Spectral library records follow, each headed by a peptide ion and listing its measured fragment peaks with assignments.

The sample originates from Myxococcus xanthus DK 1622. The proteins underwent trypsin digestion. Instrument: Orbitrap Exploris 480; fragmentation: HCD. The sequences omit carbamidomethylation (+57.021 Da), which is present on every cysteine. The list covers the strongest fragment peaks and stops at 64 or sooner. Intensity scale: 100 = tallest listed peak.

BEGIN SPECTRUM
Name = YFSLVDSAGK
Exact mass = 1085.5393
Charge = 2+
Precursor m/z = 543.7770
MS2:
260.1973=2; 275.1708=6 = y3
283.1443=87 = a2; 284.1513=10
286.1521=2; 296.1967=10
300.1545=5; 311.1388=20 = b2
312.1462=3; 312.2316=3
314.1712=26; 322.1571=3
342.2031=3; 350.1494=5
360.2226=2; 362.2031=14 = y4
380.1574=5 = b3-H2O; 385.2467=5
395.2670=5; 398.1685=5 = b3
413.2400=7; 415.2208=3 = int(SLVD)
445.2503=6; 456.2021=2
458.2412=2; 472.2662=2
475.2448=2; 477.2310=17 = y5
493.2678=6; 502.2518=2
512.2795=7; 515.3272=3
534.7818=4; 537.3107=4
555.2805=2; 573.2930=2
576.2999=22 = y6; 603.3502=2
609.3068=2; 624.3472=6
629.3449=3; 630.3393=3
631.3542=2; 643.3905=4
688.3962=3; 689.3842=14 = y7
690.3970=3; 714.4348=5
715.4188=2; 730.4118=3
737.4304=5; 758.4032=7 = y8-H2O
759.4266=5; 766.4261=2
776.4152=100 = y8; 791.3972=5
843.4750=7; 857.4727=2
874.4511=14; 888.4942=2
905.4805=3 = y9-H2O; 923.4854=20 = y9
973.5302=2; 974.5269=2
END SPECTRUM
Estimated probability: 99%

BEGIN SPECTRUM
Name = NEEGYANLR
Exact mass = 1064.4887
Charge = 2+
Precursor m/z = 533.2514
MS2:
261.0896=4; 271.1759=3 = y2-NH3
276.1664=4; 288.2031=19 = y2
289.1611=2; 296.1614=3
299.1383=4; 300.1188=5
303.1772=4; 332.1260=14
339.0836=6; 349.1703=4
356.1060=4 = b3-NH3; 370.7050=4
373.1343=10 = b3; 385.2144=3
387.1489=5; 397.2052=3
402.2461=11 = y3; 403.1632=6
413.1324=3 = b4-NH3; 414.1942=3
423.6950=5; 430.1568=3 = b4
436.2042=3; 440.2377=5
448.7282=8; 449.1912=11
456.2565=3 = y4-NH3; 461.1671=2
473.2838=36 = y4; 476.2480=6
481.2227=8; 498.2248=3
506.7381=3; 507.2223=3
515.2438=10; 516.2331=7
524.2532=8; 524.7425=5 = precursor-NH3++
550.2403=33; 607.2897=5
621.3204=8; 636.3454=19 = y5
663.3257=27; 693.3687=81 = y6
734.3625=34; 735.3752=13
740.4051=8; 777.3536=10
795.3669=7; 804.4026=10 = y7-H2O
805.3956=5; 821.4093=4
822.4111=100 = y7; 822.6141=3
845.3878=6; 846.3837=7
863.4052=45; 882.4001=35
896.4426=3; 933.4553=3
951.4553=10 = y8; 961.4389=34
END SPECTRUM
Estimated probability: 99%

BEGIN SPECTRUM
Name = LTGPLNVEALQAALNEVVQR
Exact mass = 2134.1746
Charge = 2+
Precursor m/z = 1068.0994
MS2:
303.1783=15 = y2; 328.3662=10
393.1025=11; 402.2479=15 = y3
480.5667=10; 521.2866=12
579.3103=18 = b6-NH3; 678.3773=20 = b7-NH3
695.4159=19 = b7; 744.4023=27 = y6
857.4843=21 = y7; 928.5245=36 = y8
933.0205=14; 961.5286=23
999.5706=48 = y9; 1059.5898=16 = precursor-NH3++
1105.3108=13; 1127.6052=59 = y10
1128.6318=26; 1240.7101=46 = y11
1311.7487=46 = y12; 1312.7313=33
1440.7946=100 = y13; 1539.8358=21 = y14
1540.8436=24 = y14 isotope; 1653.8824=15 = y15
END SPECTRUM
Estimated probability: 99%

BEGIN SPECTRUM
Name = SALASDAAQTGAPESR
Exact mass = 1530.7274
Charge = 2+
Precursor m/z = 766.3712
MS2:
254.1500=5 = b3-H2O; 262.1510=24 = y2
272.1606=71 = b3; 274.1033=8 = int(ASD)
285.1565=12; 298.1755=4
299.1365=5; 315.2050=5 = a4
317.1454=5; 325.1885=5 = b4-H2O
343.1981=28 = b4; 345.1408=9 = int(ASDA)
387.1886=6 = int(LASD); 412.2224=5 = b5-H2O
416.1788=7; 430.2299=7 = b5
458.2276=6; 469.2788=5
471.2204=5 = y4-NH3; 482.2762=5
485.1948=5; 488.2469=100 = y4
503.2104=5; 509.2345=5
523.3008=10; 527.2471=10 = b6-H2O
529.2590=5; 545.2545=9 = b6
556.2397=4; 559.2839=17 = y5
582.2870=4; 598.2822=14 = b7-H2O
616.3027=71; 638.3635=20
669.3214=10 = b8-H2O; 678.3313=4 = y14-H2O++
678.8350=5 = y14-H2O++ isotope; 687.3342=14 = b8
717.3523=62 = y7; 722.4321=12
748.4652=6; 749.4357=14
757.3622=4 = precursor-H2O++; 757.8610=6 = precursor-NH3++
758.4237=4; 815.3896=6 = b9
827.3996=5 = y8-H2O; 828.3867=10 = y8-NH3
845.4117=57 = y8; 898.4293=6 = b10-H2O
916.4476=67; 937.5100=27
987.4842=37 = y10; 1026.4764=4 = b12-H2O
1044.4908=6 = b12; 1065.5983=7
1102.5134=36 = y11; 1136.6393=7
1171.5277=6 = y12-H2O; 1172.5383=6 = y12-H2O isotope
1189.5455=77 = y12; 1242.5693=5 = y13-H2O
1260.5809=40 = y13; 1373.6704=4 = y14
END SPECTRUM
Estimated probability: 99%

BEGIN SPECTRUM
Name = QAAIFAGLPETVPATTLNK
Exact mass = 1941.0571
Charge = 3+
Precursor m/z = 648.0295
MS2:
261.1566=6 = y2; 270.1446=2 = int(PAT)
271.1396=5 = b3; 276.1353=3 = int(FAG)
284.1232=3; 285.1571=3
310.1399=34 = int(PET-H2O); 328.1502=17 = int(PET)
339.2030=6 = int(AGLP); 353.1809=3
367.1984=6 = b4-NH3; 371.1928=3 = int(PATT)
372.7164=22 = y7++; 374.2396=3 = y3
381.2137=3; 383.1935=2
384.2260=5 = b4; 389.2215=2 = int(IFAG)
399.2271=3; 403.2349=3 = int(AAIF)
409.2082=6; 427.2182=5 = int(PETV)
441.2453=3; 460.2551=2
466.2653=4; 475.2888=3 = y4
484.2796=4 = int(PATTL); 512.2798=4
514.2640=4 = b5-NH3; 531.2923=6 = b5
541.2871=2; 546.2639=3
576.3358=5 = y5; 576.8187=7 = y11-H2O++
585.3052=3 = b6-NH3; 585.8224=18 = y11++
588.3157=2; 598.3188=3 = int(PATTLN)
614.3303=2; 625.3524=4
631.3605=3 = a7; 641.3417=6 = b7-H2O
642.3297=9 = b7-NH3; 644.3790=3
659.3508=16 = b7; 672.3665=5
698.3484=2; 700.3641=3
701.3985=3; 726.4194=4 = y7-H2O
727.4092=6; 728.4001=2
744.4257=100 = y7; 754.4243=9 = b8-H2O
772.4355=20 = b8; 843.4955=6 = y8
885.4880=3; 944.5404=14 = y9
1014.5375=4; 1073.5789=6 = y10
1081.5735=4 = b11-H2O; 1082.5615=2 = b11-NH3
1113.6013=2; 1170.6393=14 = y11
END SPECTRUM
Estimated probability: 90%

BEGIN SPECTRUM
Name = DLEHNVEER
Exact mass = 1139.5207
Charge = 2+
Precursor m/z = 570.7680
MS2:
267.1061=8; 268.1648=10
284.1246=24; 302.1337=19
302.1708=4; 304.1615=21 = y2
345.2236=4; 355.1942=8
357.1714=4; 371.1766=5
383.1945=11; 392.1909=47 = y6++
400.2253=4; 432.2613=12
433.1994=8 = y3; 447.7088=14 = y7-H2O++
448.2036=7 = y7-NH3++; 456.7126=19 = y7++
462.2328=12; 477.2631=65
495.2212=10 = b4; 512.2484=11
513.2564=13 = y8++; 513.7509=5
518.2419=7; 528.2868=4
532.2698=11 = y4; 533.3070=17
534.3001=6; 561.2853=4
561.7640=10 = precursor-H2O++; 562.2591=26 = precursor-NH3++
562.7515=7; 575.2880=6
575.7878=6; 583.2733=9
585.3091=18; 609.2551=6 = b5
640.3048=53; 643.3878=9
646.3163=38 = y5; 647.3104=9
661.3563=8; 686.3587=36
708.3321=5 = b6; 741.3528=100
742.3464=5; 761.3708=5
761.8679=9; 783.3758=30 = y6
785.4277=19; 819.3761=5 = b7-H2O
837.3654=7 = b7; 840.4219=27
856.4656=12; 912.4137=13 = y7
913.4012=7; 925.4775=12
926.4671=8; 928.4169=7
941.4708=38; 953.5244=10
1021.4782=5; 1022.4752=8
END SPECTRUM
Estimated probability: 99%